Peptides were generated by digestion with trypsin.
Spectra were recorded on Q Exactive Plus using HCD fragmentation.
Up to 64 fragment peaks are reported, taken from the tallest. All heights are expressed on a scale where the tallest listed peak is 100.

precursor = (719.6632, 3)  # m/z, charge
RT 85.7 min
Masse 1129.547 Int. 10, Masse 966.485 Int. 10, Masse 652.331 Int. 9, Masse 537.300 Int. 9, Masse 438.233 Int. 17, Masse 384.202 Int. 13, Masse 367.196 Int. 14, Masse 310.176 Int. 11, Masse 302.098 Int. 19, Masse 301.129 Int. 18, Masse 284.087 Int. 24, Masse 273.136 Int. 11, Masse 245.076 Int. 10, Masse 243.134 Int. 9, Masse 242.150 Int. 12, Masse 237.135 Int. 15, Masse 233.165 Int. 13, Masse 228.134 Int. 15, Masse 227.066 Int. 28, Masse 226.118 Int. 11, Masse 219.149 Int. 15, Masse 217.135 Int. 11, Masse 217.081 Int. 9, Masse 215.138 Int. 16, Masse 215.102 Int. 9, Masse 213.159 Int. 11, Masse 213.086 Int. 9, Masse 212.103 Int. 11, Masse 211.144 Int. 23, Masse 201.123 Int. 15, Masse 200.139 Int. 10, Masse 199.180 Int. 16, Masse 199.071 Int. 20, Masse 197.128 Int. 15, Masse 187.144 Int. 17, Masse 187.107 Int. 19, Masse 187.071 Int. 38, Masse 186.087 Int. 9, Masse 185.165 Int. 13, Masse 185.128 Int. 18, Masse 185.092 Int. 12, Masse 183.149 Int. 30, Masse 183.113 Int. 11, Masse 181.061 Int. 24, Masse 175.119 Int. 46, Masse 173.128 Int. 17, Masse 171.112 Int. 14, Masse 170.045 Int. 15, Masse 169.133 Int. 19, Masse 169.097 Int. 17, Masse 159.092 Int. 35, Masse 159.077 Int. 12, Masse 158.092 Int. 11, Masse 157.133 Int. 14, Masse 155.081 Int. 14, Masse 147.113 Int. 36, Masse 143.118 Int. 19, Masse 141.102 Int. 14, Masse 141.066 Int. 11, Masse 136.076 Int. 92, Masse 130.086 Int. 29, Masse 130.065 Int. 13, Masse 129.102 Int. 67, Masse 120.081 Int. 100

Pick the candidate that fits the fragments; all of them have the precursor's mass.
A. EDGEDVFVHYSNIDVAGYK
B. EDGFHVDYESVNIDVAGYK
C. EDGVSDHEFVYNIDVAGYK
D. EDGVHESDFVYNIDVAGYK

A
Matching the b and y ions to the spectrum gives 10 for A, 8 for B, 8 for C and 8 for D.

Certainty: almost certain, 99%
Assigned peaks: 147.113 [y1], 310.176 [y2], 367.196 [y3], 438.233 [y4], 537.300 [y5], 652.331 [y6], 966.485 [y9], 1129.547 [y10], 245.076 [b2], 302.098 [b3], 129.102 [y1-H2O], 130.086 [y1-NH3], 227.066 [b2-H2O], 284.087 [b3-H2O], 217.081 [a2], 228.134 [int. VAG], 384.202 [int. FVH], 120.081 [Imm-F], 136.076 [Imm-Y]